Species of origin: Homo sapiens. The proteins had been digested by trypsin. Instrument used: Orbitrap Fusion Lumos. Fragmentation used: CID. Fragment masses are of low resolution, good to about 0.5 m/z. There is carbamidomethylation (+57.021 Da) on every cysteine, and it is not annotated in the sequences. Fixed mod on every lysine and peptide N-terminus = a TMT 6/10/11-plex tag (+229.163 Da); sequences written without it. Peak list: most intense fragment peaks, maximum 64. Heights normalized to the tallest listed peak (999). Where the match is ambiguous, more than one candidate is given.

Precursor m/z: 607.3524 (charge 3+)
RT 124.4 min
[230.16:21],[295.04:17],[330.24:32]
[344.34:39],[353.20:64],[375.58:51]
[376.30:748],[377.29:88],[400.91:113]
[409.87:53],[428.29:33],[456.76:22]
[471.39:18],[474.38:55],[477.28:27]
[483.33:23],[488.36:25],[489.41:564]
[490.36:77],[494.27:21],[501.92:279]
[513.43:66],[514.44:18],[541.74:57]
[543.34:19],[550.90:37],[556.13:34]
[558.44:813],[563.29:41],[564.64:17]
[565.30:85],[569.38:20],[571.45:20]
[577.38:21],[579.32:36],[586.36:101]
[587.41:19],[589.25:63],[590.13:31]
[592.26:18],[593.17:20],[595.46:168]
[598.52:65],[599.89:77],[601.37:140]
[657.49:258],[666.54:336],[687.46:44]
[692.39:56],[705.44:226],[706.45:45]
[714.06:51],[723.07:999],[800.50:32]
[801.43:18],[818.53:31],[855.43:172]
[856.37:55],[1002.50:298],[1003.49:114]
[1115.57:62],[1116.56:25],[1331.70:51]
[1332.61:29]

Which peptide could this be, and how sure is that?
{"SLFDYFLTDLK": "very high, 99%"}

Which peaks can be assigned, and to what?
m/z 376.30: y1
m/z 489.41: y2
m/z 705.44: y4
m/z 353.20: y4 2+
m/z 818.53: y5
m/z 409.87: y5 2+
m/z 483.33: y6 2+
m/z 565.30: y7 2+
m/z 577.38: b3
m/z 692.39: b4
m/z 855.43: b5
m/z 428.29: b5 2+
m/z 1002.50: b6
m/z 501.92: b6 2+
m/z 1115.57: b7
m/z 558.44: b7 2+
m/z 1331.70: b9
m/z 666.54: b9 2+
m/z 723.07: b10 2+
m/z 471.39: y2-H2O
m/z 586.36: y3-H2O
m/z 800.50: y5-H2O
m/z 400.91: y5-H2O 2+
m/z 474.38: y6-H2O 2+
m/z 599.89: b8-H2O 2+
m/z 657.49: b9-H2O 2+
m/z 714.06: b10-H2O 2+
m/z 601.37: parent-H2O 3+
m/z 377.29: y1 isotope
m/z 490.36: y2 isotope
m/z 587.41: y3-H2O isotope
m/z 706.45: y4 isotope
m/z 801.43: y5-H2O isotope
m/z 856.37: b5 isotope
m/z 1003.49: b6 isotope
m/z 1116.56: b7 isotope
m/z 1332.61: b9 isotope

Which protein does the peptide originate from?
Fructose-2,6-bisphosphatase TIGAR (TIGAR, Q9NQ88), residues 204 to 214.

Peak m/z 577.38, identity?
Peak at m/z 577.38, assigned b3: the first 3 residues (SLF), charge 1+.

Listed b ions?
b3, b4, b5, b6, b7, b9 and b10.

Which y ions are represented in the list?
y1, y2, y4, y5, y6 and y7.